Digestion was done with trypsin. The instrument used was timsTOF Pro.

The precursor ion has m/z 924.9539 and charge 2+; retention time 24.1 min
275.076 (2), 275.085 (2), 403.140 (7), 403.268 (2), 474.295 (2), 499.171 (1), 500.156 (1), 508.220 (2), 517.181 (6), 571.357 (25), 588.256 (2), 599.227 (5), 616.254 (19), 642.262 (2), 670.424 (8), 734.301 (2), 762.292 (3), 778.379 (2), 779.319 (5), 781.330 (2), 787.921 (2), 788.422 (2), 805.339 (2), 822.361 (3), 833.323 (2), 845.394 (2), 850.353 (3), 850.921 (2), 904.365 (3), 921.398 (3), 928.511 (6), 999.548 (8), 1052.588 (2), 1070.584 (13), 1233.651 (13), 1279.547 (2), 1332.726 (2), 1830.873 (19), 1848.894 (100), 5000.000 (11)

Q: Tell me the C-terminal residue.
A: Lysine (K)

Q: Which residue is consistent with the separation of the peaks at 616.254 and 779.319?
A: The gap equals 163.065 and corresponds to tyrosine (Y), which has a residue mass of 163.063.

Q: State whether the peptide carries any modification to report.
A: Yes. The peptide carries the following: carbamidomethylation on C1.

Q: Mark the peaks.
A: 275.085 b2; 403.140 b3; 403.268 y4; 499.171 b4-H2O; 500.156 b4-NH3; 517.181 b4; 571.357 y6; 588.256 a5; 599.227 b5-NH3; 616.254 b5; 670.424 y7; 762.292 b6-NH3; 779.319 b6; 787.921 y15(2+); 788.422 y15(2+) isotope; 822.361 a7; 833.323 b7-NH3; 850.353 b7; 904.365 b8-NH3; 921.398 b8; 928.511 y9; 999.548 y10; 1052.588 y11-H2O; 1070.584 y11; 1233.651 y12; 1332.726 y13; 1848.894 precursor

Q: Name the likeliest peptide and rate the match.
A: {"C[Carbamidomethyl]NQNVYAAEEVPAAGKK": "99%"}